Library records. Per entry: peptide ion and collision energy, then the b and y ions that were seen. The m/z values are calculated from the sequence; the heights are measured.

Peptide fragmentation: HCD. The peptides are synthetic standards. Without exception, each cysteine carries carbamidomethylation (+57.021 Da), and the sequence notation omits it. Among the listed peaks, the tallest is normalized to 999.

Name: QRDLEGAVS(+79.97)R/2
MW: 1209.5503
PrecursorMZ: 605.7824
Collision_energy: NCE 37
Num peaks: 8
175.119 999 y1
285.167 330 b2
400.194 500 b3
513.278 150 b4
642.321 539 b5
699.342 360 b6
770.379 749 b7
869.448 170 b8

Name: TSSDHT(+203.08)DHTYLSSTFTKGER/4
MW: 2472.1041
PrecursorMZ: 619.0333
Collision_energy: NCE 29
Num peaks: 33
175.119 180 y1
189.087 380 b2
245.143 70 y4(2+)
295.666 150 y5(2+)
304.162 20 y2
361.183 470 y3
369.201 220 y6(2+)
391.146 90 b4
419.725 160 y7(2+)
463.241 100 y8(2+)
489.278 300 y4
506.757 280 y9(2+)
509.591 30 y13(3+)
528.205 120 b5
542.713 90 b8(2+)
563.299 400 y10(2+)
590.326 559 y5
593.236 30 b9(2+)
644.830 340 y11(2+)
694.996 999 y16(3+)
723.991 589 b18(3+)
733.338 30 y17(3+)
737.394 430 y6
762.349 80 y18(3+)
763.884 180 y13(2+)
821.397 80 y14(2+)
838.442 230 y7
925.474 350 y8
1012.506 739 y9
1041.990 410 y16(2+)
1085.482 80 b18(2+)
1125.590 310 y10
1288.653 120 y11

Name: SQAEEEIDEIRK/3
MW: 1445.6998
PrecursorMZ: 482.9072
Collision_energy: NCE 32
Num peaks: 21
147.113 70 y1
216.098 619 b2
273.174 40 y4(2+)
287.135 70 b3
303.214 140 y2
330.687 100 y5(2+)
387.229 130 y6(2+)
416.178 20 b4
416.298 270 y3
451.751 90 y7(2+)
516.272 290 y8(2+)
545.220 20 b5
545.341 350 y4
580.793 150 y9(2+)
616.312 589 y10(2+)
660.367 999 y5
674.263 30 b6
773.452 470 y6
902.494 310 y7
1031.537 310 y8
1160.579 20 y9

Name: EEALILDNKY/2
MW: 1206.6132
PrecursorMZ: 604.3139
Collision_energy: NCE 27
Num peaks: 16
182.081 90 y1
259.092 320 b2
310.176 120 y2
330.130 480 b3
383.211 40 y6(2+)
424.219 270 y3
439.753 20 y7(2+)
443.214 290 b4
539.246 390 y4
556.298 110 b5
652.330 999 y5
669.382 20 b6
765.414 669 y6
878.498 190 y7
949.535 250 y8
1078.578 10 y9

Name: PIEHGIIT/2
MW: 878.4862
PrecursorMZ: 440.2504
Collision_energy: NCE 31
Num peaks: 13
120.066 300 y1
211.144 40 b2
233.150 150 y2
239.126 90 b4(2+)
267.637 260 b5(2+)
324.179 140 b6(2+)
340.187 70 b3
477.246 80 b4
534.267 999 b5
540.314 20 y5
647.351 679 b6
760.435 50 b7
782.441 20 y7

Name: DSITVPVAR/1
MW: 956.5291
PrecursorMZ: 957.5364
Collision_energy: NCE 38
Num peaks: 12
175.119 823 y1
203.066 191 b2
246.156 147 y2
316.150 323 b3
345.224 15 y3
417.198 691 b4
442.277 764 y4
516.266 44 b5
541.346 191 y5
642.393 59 y6
755.477 59 y7
842.509 999 y8

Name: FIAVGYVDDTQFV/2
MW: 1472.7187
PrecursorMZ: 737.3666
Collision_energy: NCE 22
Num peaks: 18
118.086 70 y1
261.160 140 b2
265.155 999 y2
332.197 280 b3
393.213 60 y3
431.265 140 b4
488.287 80 b5
494.261 40 y4
651.350 380 b6
724.315 70 y6
750.419 210 b7
823.383 160 y7
980.472 120 b9
1043.468 120 y9
1081.520 100 b10
1142.536 60 y10
1209.579 619 b11
1356.647 60 b12

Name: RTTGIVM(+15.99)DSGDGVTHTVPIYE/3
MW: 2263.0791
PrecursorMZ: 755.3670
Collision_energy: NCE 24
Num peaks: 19
148.060 240 y1
311.124 679 y2
388.210 10 b7(2+)
489.240 10 b9(2+)
521.261 490 y4
529.309 30 b5
603.775 10 b12(2+)
628.378 40 b6
772.362 40 b15(2+)
775.413 10 b7
822.886 190 b16(2+)
858.436 50 y7
872.420 909 b17(2+)
890.440 20 b8
920.947 60 b18(2+)
959.483 20 y8
977.472 999 b9
1059.020 230 b20(2+)
1149.521 20 b11

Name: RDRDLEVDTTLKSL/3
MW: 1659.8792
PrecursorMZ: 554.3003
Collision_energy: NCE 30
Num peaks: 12
132.102 62 y1
219.134 416 y2
272.135 187 b2
347.229 146 y3
393.199 42 b6(2+)
442.733 21 b7(2+)
500.246 395 b8(2+)
543.263 42 b4
550.770 83 b9(2+)
601.294 562 b10(2+)
657.836 999 b11(2+)
721.884 687 b12(2+)

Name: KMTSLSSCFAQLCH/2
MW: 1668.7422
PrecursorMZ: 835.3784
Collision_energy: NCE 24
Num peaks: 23
156.077 999 y1
260.143 110 b2
316.107 500 y2
361.190 70 b3
429.191 320 y3
557.250 160 y4
561.307 240 b5
628.287 150 y5
648.339 140 b6
735.371 80 b7
771.331 70 y13(2+)
775.356 80 y6
935.386 180 y7
1022.418 320 y8
1042.470 100 b9
1109.450 490 y9
1113.507 140 b10
1222.534 130 y10
1241.565 190 b11
1309.566 160 y11
1354.649 170 b12
1410.614 110 y12
1514.680 130 b13

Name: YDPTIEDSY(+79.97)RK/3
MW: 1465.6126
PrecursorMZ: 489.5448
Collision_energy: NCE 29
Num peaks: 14
147.113 40 y1
279.098 180 b2
317.141 90 y4(2+)
374.655 20 y5(2+)
439.176 40 y6(2+)
495.718 190 y7(2+)
546.244 290 y3
594.768 999 y9(2+)
633.276 90 y4
652.282 90 y10(2+)
748.303 140 y5
877.345 190 y6
990.429 130 y7
1091.477 70 y8